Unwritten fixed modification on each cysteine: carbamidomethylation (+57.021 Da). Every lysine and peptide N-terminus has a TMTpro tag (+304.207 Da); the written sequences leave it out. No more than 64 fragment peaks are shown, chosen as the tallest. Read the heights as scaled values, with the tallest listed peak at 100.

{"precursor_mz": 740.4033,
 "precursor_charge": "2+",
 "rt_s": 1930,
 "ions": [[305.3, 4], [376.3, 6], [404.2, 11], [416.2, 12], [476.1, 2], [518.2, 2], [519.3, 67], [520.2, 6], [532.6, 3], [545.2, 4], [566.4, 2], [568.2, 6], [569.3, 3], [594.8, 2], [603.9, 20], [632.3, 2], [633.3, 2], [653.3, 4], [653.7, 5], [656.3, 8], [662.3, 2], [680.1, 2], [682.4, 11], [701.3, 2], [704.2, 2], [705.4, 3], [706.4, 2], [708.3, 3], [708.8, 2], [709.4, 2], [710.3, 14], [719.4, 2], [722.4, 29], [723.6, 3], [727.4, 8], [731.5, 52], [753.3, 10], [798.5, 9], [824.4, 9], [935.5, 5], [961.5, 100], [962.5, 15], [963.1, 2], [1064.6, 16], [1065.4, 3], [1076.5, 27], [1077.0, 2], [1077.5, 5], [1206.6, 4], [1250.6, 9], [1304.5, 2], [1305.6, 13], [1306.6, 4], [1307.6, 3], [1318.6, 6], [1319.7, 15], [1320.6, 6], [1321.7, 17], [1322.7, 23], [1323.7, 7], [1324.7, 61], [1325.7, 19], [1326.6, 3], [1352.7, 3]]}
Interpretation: VDHAAHEAAVR [0.99]
Formula: C57[13C]7H103N19[15N]2O19
Monoisotopic mass: 1478.7915 Da
Backbone bonds with an ion: 9 of 10
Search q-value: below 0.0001
From protein: Cys-tRNA(Pro) deacylase YbaK (KY5_4088c, A0A291QC71)
Residues: 81-91
Neutral mass: 1478.792 Da
Residues whose order the peaks leave open: none
Assignments:
376.3 a1
404.2 b1
416.2 y4
519.3 b2
520.2 b2 iso1
545.2 y5
603.9 b9++
656.3 b3
682.4 y6
727.4 b4
731.5 p-H2O++
753.3 y7
798.5 b5
824.4 y8
935.5 b6
961.5 y9
962.5 y9 iso1
1064.6 b7
1065.4 b7 iso1
1076.5 y10
1206.6 b9
1305.6 b10
1306.6 b10 iso1

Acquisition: The sample originates from Streptomyces formicae. Sample conditions: material: whole-cell biomass; medium: SFM agar; time: 5 days growth. Enzyme: trypsin. Data were collected with CID fragmentation on Orbitrap Eclipse. Expect fragment mass errors of up to 0.5 m/z.